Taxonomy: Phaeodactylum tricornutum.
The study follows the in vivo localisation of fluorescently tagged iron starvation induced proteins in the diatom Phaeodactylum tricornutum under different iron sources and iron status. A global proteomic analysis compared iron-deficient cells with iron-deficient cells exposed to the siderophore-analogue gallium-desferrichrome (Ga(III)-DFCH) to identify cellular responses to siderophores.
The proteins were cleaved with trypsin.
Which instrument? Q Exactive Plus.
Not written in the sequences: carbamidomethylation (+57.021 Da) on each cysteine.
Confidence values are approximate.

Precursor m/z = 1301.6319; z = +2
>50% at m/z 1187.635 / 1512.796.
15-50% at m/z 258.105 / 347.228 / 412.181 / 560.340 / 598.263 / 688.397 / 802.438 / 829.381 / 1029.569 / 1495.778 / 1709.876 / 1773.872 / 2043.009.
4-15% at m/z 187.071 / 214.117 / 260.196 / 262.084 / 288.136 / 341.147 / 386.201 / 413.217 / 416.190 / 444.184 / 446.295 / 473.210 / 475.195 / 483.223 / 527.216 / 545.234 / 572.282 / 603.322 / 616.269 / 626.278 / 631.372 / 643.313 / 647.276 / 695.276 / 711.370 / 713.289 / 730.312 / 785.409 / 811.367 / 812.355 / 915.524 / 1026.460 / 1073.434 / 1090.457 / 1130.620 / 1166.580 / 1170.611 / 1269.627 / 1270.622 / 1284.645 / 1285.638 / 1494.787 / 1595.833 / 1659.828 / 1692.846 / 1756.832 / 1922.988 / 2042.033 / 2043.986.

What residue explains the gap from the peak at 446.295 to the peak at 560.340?
The residue mass of asparagine (N) is 114.043, which matches the gap of 114.045.

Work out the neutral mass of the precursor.
2601.249 Da = 2 × (m/z − 1.00728).

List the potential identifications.
DAAWTANVNM[Oxidation]PIDGTNINGANVSIK
Assignment confidence: firm, 99%

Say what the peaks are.
187.071	b2
214.117	internal NV
258.105	b3
260.196	y2
262.084	internal NM[Oxidation]
347.228	y3
386.201	internal TANV
416.190	a4
444.184	b4
446.295	y4
473.210	internal WTAN
475.195	internal NVNM[Oxidation]
545.234	b5
560.340	y5
598.263	b6-H2O
616.269	b6
631.372	y6
688.397	y7
713.289	b7-NH3
730.312	b7
785.409	y8-NH3
802.438	y8
811.367	b8-H2O
812.355	b8-NH3
829.381	b8
915.524	y9
1026.460	b10-CH4SO
1029.569	y10
1073.434	b10-NH3
1090.457	b10
1130.620	y11
1170.611	y12-NH3
1187.635	y12
1269.627	precursor-CH4SO++
1284.645	y13-H2O
1285.638	y13-NH3
1494.787	y15-H2O
1495.778	y15-NH3
1512.796	y15
1595.833	y16-CH4SO
1659.828	y16
1709.876	y17-CH4SO
1756.832	y17-NH3
1773.872	y17
1922.988	y19-CH4SO